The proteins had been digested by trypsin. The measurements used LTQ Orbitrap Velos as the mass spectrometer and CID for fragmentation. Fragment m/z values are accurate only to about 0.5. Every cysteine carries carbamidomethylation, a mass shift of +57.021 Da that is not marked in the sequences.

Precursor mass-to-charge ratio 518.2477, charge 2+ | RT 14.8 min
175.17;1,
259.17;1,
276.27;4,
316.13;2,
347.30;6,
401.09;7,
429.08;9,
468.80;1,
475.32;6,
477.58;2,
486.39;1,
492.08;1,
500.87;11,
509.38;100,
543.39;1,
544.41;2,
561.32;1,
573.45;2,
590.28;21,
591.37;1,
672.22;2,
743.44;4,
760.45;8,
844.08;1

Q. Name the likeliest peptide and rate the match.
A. QM[Oxidation]GIDQATR (prob. 99%)

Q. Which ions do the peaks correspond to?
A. 175.17 [y1]; 316.13 [b3-NH3]; 347.30 [y3]; 475.32 [y4]; 509.38 [precursor-H2O^2+]; 561.32 [b5]; 573.45 [y5-NH3]; 590.28 [y5]; 591.37 [y5 13C]; 760.45 [y7 or b7]